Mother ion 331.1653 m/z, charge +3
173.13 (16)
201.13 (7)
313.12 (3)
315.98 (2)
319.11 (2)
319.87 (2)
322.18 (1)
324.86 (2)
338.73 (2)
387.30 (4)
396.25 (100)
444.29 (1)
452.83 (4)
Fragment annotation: 396.25 y6^2; 452.83 y7^2 +I; 201.13 b2 +SI; 173.13 a2
Hits:
1. SIDRDTER | 0.90
Elemental formula: C38H66N14O17
Theoretical neutral mass: 990.4730 Da
Precursor mass error: +1.0 ppm
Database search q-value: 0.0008
Organism: Staphylococcus aureus
Measured neutral mass: 990.474 Da

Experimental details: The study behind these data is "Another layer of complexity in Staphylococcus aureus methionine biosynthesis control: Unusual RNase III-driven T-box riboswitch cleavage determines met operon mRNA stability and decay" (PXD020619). In terms of species, the sample is from Staphylococcus aureus subsp. aureus str. Newman. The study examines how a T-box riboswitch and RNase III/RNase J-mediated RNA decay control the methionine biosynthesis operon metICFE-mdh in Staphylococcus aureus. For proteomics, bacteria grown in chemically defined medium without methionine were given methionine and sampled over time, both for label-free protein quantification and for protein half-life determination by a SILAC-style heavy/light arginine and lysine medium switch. Conditions of this sample: strain: Newman; material: cells; medium: chemically defined medium without methionine; treatment: methionine addition after methionine deprivation; dose: 10 mM methionine. Proteins were proteolysed with trypsin. Fragments were measured at unit resolution, so match them within 0.5 m/z.